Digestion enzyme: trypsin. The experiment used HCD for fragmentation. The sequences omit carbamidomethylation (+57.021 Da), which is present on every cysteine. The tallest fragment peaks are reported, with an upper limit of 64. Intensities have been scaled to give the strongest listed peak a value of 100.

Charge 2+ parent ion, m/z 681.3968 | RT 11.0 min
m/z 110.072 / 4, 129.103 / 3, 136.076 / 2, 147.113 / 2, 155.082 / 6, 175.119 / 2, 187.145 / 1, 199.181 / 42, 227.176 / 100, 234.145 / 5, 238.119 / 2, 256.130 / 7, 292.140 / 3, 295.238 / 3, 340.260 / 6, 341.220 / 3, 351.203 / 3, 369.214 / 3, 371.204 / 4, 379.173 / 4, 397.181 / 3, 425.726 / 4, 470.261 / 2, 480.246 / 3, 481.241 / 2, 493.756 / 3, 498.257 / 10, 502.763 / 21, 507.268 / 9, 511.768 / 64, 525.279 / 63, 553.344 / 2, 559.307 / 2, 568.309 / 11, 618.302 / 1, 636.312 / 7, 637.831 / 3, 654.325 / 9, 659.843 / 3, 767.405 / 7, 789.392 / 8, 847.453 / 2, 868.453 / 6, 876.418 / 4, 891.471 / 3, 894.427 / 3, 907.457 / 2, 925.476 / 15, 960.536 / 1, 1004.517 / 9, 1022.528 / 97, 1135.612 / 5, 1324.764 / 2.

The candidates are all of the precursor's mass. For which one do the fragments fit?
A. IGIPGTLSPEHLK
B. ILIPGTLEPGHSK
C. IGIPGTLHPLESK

ILIPGTLEPGHSK, labeled B.

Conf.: 99%
What each peak is: Imm-H 110.072; y1-H2O 129.103; y1 147.113; internal PG 155.082; a2 199.181; b2 227.176; y2 234.145; internal PGT-H2O 238.119; internal PGT 256.130; internal PGH 292.140; b3 340.260; internal IPGT 369.214; y3 371.204; internal PGHS 379.173; y8-H2O²⁺ 425.726; internal PGTLE 498.257; y10-H2O²⁺ 502.763; y5-H2O 507.268; y10²⁺ 511.768; y5 525.279; y11-H2O²⁺ 559.307; y11²⁺ 568.309; y6-H2O 636.312; y6 654.325; y7 767.405; y8 868.453; y9-H2O 907.457; y9 925.476; y10-H2O 1004.517; y10 1022.528; y11 1135.612